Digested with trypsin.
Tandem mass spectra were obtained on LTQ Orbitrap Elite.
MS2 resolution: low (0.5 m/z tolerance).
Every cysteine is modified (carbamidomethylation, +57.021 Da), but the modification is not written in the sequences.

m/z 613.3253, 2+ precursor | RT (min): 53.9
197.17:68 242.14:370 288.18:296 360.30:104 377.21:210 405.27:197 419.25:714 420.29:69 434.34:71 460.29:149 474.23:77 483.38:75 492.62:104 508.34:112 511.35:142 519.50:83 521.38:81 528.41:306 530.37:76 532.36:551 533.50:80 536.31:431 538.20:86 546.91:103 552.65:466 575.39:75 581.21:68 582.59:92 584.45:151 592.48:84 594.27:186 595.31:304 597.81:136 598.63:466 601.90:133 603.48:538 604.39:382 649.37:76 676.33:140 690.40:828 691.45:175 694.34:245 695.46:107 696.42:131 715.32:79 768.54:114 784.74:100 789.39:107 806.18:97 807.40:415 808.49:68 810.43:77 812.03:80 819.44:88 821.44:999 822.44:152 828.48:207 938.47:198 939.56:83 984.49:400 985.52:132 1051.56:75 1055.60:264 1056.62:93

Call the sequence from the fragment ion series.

The precursor at m/z 613.3253 with charge 2+ has a neutral mass of 1224.636 Da.

From a start of water plus a proton (19.018), the y ions read from the C-terminal end:
y2 288.18: +269.16 = a mass that would fit L/I + R
y3 419.25: +131.07 = M
y4 532.36: +113.11 = L/I
y5 603.48: +71.12 = A
y6 690.40: +86.92 = S
y7 821.44: +131.04 = M
y8 984.49: +163.05 = Y
y9 1055.60: +71.11 = A
Whole peptide (MH+) minus the last y ion: 170.04 = a mass that would fit A + V, or G + L/I

Reading from the N-terminal end, the b series starts at a proton (1.007):
b? 242.14: +241.13 = a mass that would fit K/Q + L/I
b? 405.27: +163.13 = Y
b? 536.31: +131.04 = M
b? 694.34: +158.03 = a mass that would fit A + S, or G + T
b? 807.40: +113.06 = L/I
b? 938.47: +131.07 = M
b? 1051.56: +113.09 = L/I
Gap between the last b ion and the whole peptide (MH+, less water): 156.07 = R

The steps fix <gap 170.04>AYMSALMLR, where a mass stands for residues that they leave open. L stands for leucine or isoleucine, which have the same mass.

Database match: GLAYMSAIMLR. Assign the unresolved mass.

170.04: GL, 170.106 by calculation
Its calculated mass is 1224.636 Da, and the precursor gives 1224.636.

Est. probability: 99%
Fragment assignments: y7 at 821.44; y6 at 690.40; y3 at 419.25; y4 at 532.36; y5 at 603.48; b5 at 536.31; b8 at 807.40; y8 at 984.49; b3 at 242.14; y9^2 at 528.41; y2 at 288.18; y9 at 1055.60; b7 at 694.34; a4 at 377.21; b9 at 938.47; b4 at 405.27; y6 iso1 at 691.45; y7 iso1 at 822.44; b7-18 at 676.33; y8 iso1 at 985.52; b8-18 at 789.39; b7 iso1 at 695.46; y9 iso1 at 1056.62; b9 iso1 at 939.56; y4 iso1 at 533.50; b10 at 1051.56; y3 iso1 at 420.29; b8 iso1 at 808.49